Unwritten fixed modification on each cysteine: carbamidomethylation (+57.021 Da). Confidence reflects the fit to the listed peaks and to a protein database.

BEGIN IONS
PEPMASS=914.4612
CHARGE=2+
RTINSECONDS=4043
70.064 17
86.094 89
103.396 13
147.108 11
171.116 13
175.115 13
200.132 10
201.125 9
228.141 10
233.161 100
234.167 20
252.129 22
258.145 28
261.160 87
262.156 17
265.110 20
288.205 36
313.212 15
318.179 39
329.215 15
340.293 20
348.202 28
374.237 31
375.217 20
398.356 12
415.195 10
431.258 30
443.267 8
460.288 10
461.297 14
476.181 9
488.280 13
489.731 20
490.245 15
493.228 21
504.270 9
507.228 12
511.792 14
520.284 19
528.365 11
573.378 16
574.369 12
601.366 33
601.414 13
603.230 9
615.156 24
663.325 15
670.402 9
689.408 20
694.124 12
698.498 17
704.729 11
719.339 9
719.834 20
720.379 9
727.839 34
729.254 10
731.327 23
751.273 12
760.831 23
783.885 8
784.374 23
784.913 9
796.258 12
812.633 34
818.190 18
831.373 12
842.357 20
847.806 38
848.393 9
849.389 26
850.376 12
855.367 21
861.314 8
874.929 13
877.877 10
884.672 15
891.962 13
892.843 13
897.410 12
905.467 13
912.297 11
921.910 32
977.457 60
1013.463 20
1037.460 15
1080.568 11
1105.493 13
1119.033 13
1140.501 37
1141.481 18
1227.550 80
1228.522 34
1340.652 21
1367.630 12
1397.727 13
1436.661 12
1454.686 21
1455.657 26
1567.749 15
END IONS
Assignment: LFIGGISYQTDEQ(+0.98)SLR (very likely)
Modifications: deamidation on Q13
Monoisotopic mass: 1826.9050 Da
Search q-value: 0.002
Precursor neutral mass: 1826.908 Da
Order not shown by the fragments: L1-F2, D11-E12, Q13-S14
Assignments: 175.12 (y1), 288.21 (y2), 504.27 (y4), 849.39 (y7), 977.46 (y8), 1140.50 (y9), 1227.55 (y10), 1340.65 (y11), 1454.69 (y13), 727.84 (y13 2+), 1567.75 (y14), 784.37 (y14 2+), 261.16 (b2), 374.24 (b3), 431.26 (b4), 488.28 (b5), 601.37 (b6), 1080.57 (b10), 731.33 (y6-NH3), 831.37 (y7-H2O), 719.34 (y13-NH3 2+), 670.40 (b7-H2O), 1436.66 (b13-NH3), 233.16 (a2), 460.29 (a5), 905.47 (precursor-H2O 2+), 258.15 (GIS internal), 318.18 (FIG internal), 86.09 (L/I immonium), 234.17 (a2 13C)

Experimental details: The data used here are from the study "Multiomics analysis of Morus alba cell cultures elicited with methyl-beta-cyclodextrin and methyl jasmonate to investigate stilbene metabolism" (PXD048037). The sample under study is from Morus alba. The digest was prepared with trypsin. The instrument was 6550 iFunnel Q-TOF LC/MS, and the fragmentation method was CID.